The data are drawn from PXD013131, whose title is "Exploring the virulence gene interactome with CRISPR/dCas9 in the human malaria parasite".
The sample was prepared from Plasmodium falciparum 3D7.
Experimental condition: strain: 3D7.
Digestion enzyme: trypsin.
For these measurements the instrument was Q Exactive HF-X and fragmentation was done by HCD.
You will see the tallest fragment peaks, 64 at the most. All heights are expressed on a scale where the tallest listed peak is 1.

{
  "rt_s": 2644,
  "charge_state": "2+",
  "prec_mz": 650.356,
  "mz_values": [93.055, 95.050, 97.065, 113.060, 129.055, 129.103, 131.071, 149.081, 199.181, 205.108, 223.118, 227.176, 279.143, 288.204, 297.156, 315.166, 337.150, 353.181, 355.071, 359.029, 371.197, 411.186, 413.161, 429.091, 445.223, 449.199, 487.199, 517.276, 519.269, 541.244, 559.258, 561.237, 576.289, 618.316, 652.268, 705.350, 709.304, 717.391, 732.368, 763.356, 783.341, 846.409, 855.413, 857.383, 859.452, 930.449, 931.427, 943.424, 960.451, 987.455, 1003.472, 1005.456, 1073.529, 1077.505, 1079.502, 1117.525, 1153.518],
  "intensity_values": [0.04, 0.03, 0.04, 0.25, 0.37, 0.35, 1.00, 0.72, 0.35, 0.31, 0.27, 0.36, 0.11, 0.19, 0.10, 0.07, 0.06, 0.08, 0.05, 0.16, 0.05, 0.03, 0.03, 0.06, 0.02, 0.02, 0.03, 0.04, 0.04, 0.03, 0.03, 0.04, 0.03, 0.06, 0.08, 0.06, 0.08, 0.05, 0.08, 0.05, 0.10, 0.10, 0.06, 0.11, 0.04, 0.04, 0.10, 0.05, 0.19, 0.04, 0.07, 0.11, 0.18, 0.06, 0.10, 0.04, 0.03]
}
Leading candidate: ILLNNNTNDLR [confident, 99%]
Modifications: none | Theoretical neutral mass: 1298.6943 Da | Explained intensity: 22% | Bonds covered: 7 of 10 | Protein's organism: Plasmodium falciparum
Explained peaks:
| m/z | ion |
|---|---|
| 199.181 | a2+ |
| 227.176 | b2+ |
| 288.204 | y2+ |
| 517.276 | y4+ |
| 618.316 | y5+ |
| 732.368 | y6+ |
| 846.409 | y7+ |
| 943.424 | y8-NH3+ |
| 960.451 | y8+ |
| 1073.529 | y9+ |